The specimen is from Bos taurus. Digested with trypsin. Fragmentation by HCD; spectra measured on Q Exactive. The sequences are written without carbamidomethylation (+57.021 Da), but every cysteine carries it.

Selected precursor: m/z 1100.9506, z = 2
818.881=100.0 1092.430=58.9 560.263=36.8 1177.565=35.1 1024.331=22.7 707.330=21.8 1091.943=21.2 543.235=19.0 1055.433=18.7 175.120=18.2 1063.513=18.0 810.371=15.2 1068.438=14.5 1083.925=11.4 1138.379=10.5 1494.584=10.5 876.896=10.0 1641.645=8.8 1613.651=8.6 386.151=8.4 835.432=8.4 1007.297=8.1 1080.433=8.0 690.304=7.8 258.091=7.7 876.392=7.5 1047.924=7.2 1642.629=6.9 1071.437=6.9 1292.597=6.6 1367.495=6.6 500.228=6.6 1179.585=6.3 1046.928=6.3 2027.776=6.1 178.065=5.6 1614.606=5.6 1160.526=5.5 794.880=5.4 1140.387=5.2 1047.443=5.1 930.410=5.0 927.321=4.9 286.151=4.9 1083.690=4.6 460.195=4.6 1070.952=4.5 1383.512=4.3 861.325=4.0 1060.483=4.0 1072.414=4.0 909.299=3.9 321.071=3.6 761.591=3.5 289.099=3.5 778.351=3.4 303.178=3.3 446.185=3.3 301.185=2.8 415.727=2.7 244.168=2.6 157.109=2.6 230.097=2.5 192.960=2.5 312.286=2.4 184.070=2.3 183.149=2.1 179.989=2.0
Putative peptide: CCEDGMRDNPMKFPCQR
Chance of being right: 99%
Monoisotopic mass: 2199.8741 Da
Matched intensity: 71%
Bond coverage: 11 of 16
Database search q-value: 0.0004
Neutral mass: 2199.887 Da
Residues whose order the peaks leave open: G5-R7, P10-M11, P14-C15
Matched peaks: y1-H2O = 157.109; y1 = 175.120; internal PC-CO = 230.097; internal PC = 258.091; y2-NH3 = 286.151; internal CQ = 289.099; y2 = 303.178; b2 = 321.071; internal PCQ = 386.151; y3-NH3 = 446.185; y4-NH3 = 543.235; y4 = 560.263; y5-NH3 = 690.304; y5 = 707.330; y13-NH3²⁺ = 810.371; y13²⁺ = 818.881; y6 = 835.432; b14-NH3²⁺ = 861.325; y14²⁺ = 876.392; y14²⁺ M+1 = 876.896; b7 = 909.299; b8-NH3 = 1007.297; b8 = 1024.331; y8 = 1063.513; precursor-H2O²⁺ = 1091.943; precursor-NH3²⁺ = 1092.430; b9 = 1138.379; y9-NH3 = 1160.526; y9 = 1177.565; y10 = 1292.597; b12 = 1494.584; b13 = 1641.645